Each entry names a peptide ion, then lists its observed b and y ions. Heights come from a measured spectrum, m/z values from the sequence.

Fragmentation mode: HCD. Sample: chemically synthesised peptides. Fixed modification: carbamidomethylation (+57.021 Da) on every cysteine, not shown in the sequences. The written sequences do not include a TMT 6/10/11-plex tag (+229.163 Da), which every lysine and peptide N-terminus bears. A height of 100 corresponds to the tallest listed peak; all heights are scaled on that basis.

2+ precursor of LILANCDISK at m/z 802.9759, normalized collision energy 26
343.254 = 96.00 = b1
376.276 = 100.00 = y1
456.338 = 89.01 = b2
463.308 = 52.00 = y2
569.422 = 54.00 = b3
576.392 = 77.00 = y3
640.460 = 45.00 = b4
851.449 = 22.00 = y5
965.492 = 52.98 = y6
1029.560 = 70.02 = b7
1036.529 = 64.99 = y7
1142.644 = 18.99 = b8
1149.614 = 62.99 = y8
1229.676 = 32.01 = b9
1262.698 = 56.98 = y9

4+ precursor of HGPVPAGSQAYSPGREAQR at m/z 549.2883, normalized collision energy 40
175.119 = 34.01 = y1
184.118 = 12.00 = b1++
212.629 = 18.99 = b2++
261.155 = 17.00 = b3++
310.690 = 17.00 = b4++
330.183 = 3.00 = y5++
359.216 = 3.00 = b5++
367.229 = 27.00 = b1
374.215 = 11.00 = y3
407.220 = 6.00 = y7++
423.245 = 3.00 = b7++
424.251 = 100.00 = b2
450.736 = 5.00 = y8++
503.257 = 3.00 = y4
521.303 = 5.00 = b3
532.268 = 14.00 = y9++
567.786 = 17.00 = y10++
620.372 = 52.00 = b4
631.815 = 8.00 = y11++
675.331 = 11.00 = y12++
691.357 = 3.00 = b12++
703.842 = 45.00 = y13++
739.361 = 60.01 = y14++
787.887 = 58.01 = y15++
813.433 = 6.00 = y7
900.465 = 5.00 = y8

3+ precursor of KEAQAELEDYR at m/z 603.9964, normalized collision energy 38
175.119 = 13.00 = y1
294.218 = 3.00 = b1++
338.182 = 100.00 = y2
358.739 = 12.00 = b2++
394.258 = 6.00 = b3++
453.209 = 2.00 = y3
458.287 = 11.00 = b4++
493.805 = 7.00 = b5++
558.327 = 16.00 = b6++
614.869 = 4.00 = b7++
679.390 = 3.00 = b8++
695.336 = 1.00 = y5
736.904 = 13.00 = b9++
895.416 = 1.00 = y7

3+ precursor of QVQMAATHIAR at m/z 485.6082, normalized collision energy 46
175.119 = 37.99 = y1
246.156 = 16.00 = y2
248.653 = 10.00 = y4++
299.177 = 2.00 = y5++
358.229 = 100.00 = b1
359.240 = 33.01 = y3
457.297 = 62.99 = b2
496.299 = 14.00 = y4
585.356 = 58.98 = b3
597.347 = 10.00 = y5
668.384 = 9.00 = y6
716.396 = 15.00 = b4
739.421 = 8.00 = y7
787.433 = 6.00 = b5
858.471 = 2.00 = b6
870.461 = 2.00 = y8

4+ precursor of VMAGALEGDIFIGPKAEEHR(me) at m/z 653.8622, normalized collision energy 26
189.135 = 3.00 = y1
326.194 = 6.00 = y2
370.547 = 2.00 = y7+++
389.554 = 3.00 = y8+++
427.249 = 4.00 = y9+++
455.236 = 2.00 = y3
476.272 = 5.00 = y10+++
513.966 = 4.00 = y11+++
531.316 = 3.00 = b3
552.309 = 2.00 = y12+++
555.317 = 37.99 = y7++
571.316 = 4.00 = y13+++
583.828 = 93.99 = y8++
588.338 = 11.00 = b4
614.330 = 6.00 = y14+++
640.370 = 64.99 = y9++
652.025 = 4.00 = y15+++
659.375 = 79.98 = b5
713.904 = 100.00 = y10++
770.446 = 20.00 = y11++
772.459 = 37.99 = b6
827.959 = 16.00 = y12++
856.470 = 70.02 = y13++
901.501 = 8.00 = b7
920.991 = 27.00 = y14++
1073.550 = 34.01 = b9
1186.634 = 7.00 = b10
1333.702 = 4.00 = b11

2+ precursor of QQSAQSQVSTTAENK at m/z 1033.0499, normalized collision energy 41
358.229 = 100.00 = b1
376.276 = 52.98 = y1
486.287 = 72.02 = b2
490.319 = 77.00 = y2
573.319 = 58.98 = b3
619.361 = 48.00 = y3
644.357 = 50.00 = b4
690.398 = 40.99 = y4
772.415 = 68.02 = b5
791.446 = 30.00 = y5
859.447 = 40.99 = b6
892.494 = 20.00 = y6
979.526 = 66.99 = y7
987.506 = 60.01 = b7
1078.594 = 18.01 = y8
1086.574 = 33.01 = b8
1173.606 = 13.00 = b9
1293.685 = 17.00 = y10

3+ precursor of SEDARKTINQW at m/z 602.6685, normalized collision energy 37
205.097 = 3.00 = y1
317.202 = 4.00 = b1
333.156 = 1.00 = y2
394.709 = 1.00 = b5++
446.245 = 8.00 = b2
560.283 = 4.00 = y4
561.272 = 100.00 = b3
587.848 = 2.00 = y7++
623.367 = 98.00 = y8++
623.861 = 56.01 = b7++
632.309 = 3.00 = b4
680.880 = 4.00 = y9++
737.425 = 6.00 = b9++
745.402 = 4.00 = y10++
788.410 = 2.00 = b5
801.454 = 3.00 = b10++
1018.588 = 2.00 = y6

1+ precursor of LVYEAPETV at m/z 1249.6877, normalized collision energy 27
343.254 = 8.00 = b1
442.323 = 20.00 = b2
445.229 = 7.00 = y4
516.266 = 3.00 = y5
605.386 = 16.00 = b3
734.429 = 50.98 = b4
805.466 = 100.00 = b5
808.372 = 1.00 = y7
902.518 = 2.00 = b6
1031.561 = 9.00 = b7
1132.609 = 10.00 = b8

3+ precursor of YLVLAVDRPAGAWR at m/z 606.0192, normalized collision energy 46
175.119 = 77.00 = y1
329.177 = 6.00 = y6++
361.198 = 8.00 = y2
393.234 = 77.00 = b1
407.228 = 28.00 = y7++
432.235 = 3.00 = y3
489.257 = 14.00 = y4
506.318 = 100.00 = b2
549.794 = 2.00 = y10++
560.294 = 18.99 = y5
580.355 = 4.00 = b8++
605.386 = 97.02 = b3
655.870 = 3.00 = y12++
657.347 = 68.99 = y6
692.911 = 4.00 = b11++
712.412 = 4.00 = y13++
718.470 = 43.99 = b4
728.430 = 1.00 = b12++
789.507 = 21.00 = b5
813.448 = 4.00 = y7
821.469 = 1.00 = b13++
888.576 = 3.00 = b6
1003.603 = 5.00 = b7
1211.664 = 1.00 = y11

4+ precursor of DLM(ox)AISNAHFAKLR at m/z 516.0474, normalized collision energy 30
175.119 = 4.00 = y1
334.213 = 3.00 = y6+++
345.197 = 5.00 = b1
357.892 = 1.00 = y7+++
395.907 = 1.00 = y8+++
424.917 = 10.00 = y9+++
432.287 = 5.00 = y5++
458.281 = 16.00 = b2
462.612 = 4.00 = y10+++
500.816 = 20.00 = y6++
535.303 = 1.00 = y12+++
536.335 = 9.00 = y7++
593.356 = 18.99 = y8++
605.317 = 16.00 = b3
629.690 = 1.00 = b13+++
636.872 = 100.00 = y9++
676.354 = 30.00 = b4
693.414 = 11.00 = y10++
716.498 = 1.00 = y4
728.933 = 8.00 = y11++
789.438 = 2.00 = b5

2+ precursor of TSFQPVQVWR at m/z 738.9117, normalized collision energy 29
175.119 = 33.33 = y1
331.218 = 33.33 = b1
693.377 = 100.00 = b4
784.446 = 66.65 = y6

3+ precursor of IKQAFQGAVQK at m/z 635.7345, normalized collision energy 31
343.254 = 17.65 = b1
350.760 = 11.77 = b2++
376.276 = 47.07 = y1
414.789 = 23.54 = b3++
450.308 = 58.84 = b4++
504.334 = 70.61 = y2
523.842 = 70.61 = b5++
587.871 = 100.00 = b6++
603.403 = 47.07 = y3
616.382 = 64.70 = b7++
651.900 = 94.14 = b8++
674.440 = 23.54 = y4
701.435 = 52.93 = b9++
731.461 = 82.37 = y5
765.464 = 23.54 = b10++
781.975 = 23.54 = y10++
859.520 = 29.42 = y6
899.608 = 11.77 = b4
1006.588 = 23.54 = y7
1046.676 = 11.77 = b5
1077.625 = 11.77 = y8

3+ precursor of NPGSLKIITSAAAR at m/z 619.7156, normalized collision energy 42
175.119 = 100.00 = y1
246.156 = 4.00 = y2
317.193 = 4.00 = y3
344.213 = 87.01 = b1
441.266 = 2.00 = b2
475.262 = 7.00 = y5
498.287 = 6.00 = b3
528.334 = 49.00 = b6++
576.310 = 16.00 = y6
580.372 = 7.00 = y9++
584.876 = 23.00 = b7++
636.914 = 3.00 = y10++
641.418 = 15.00 = b8++
680.430 = 6.00 = y11++
689.394 = 18.01 = y7
691.942 = 8.00 = b9++
698.403 = 6.00 = b5
708.940 = 5.00 = y12++
735.458 = 12.00 = b10++
757.467 = 68.99 = y13++
770.977 = 11.00 = b11++
802.478 = 14.00 = y8
806.495 = 7.00 = b12++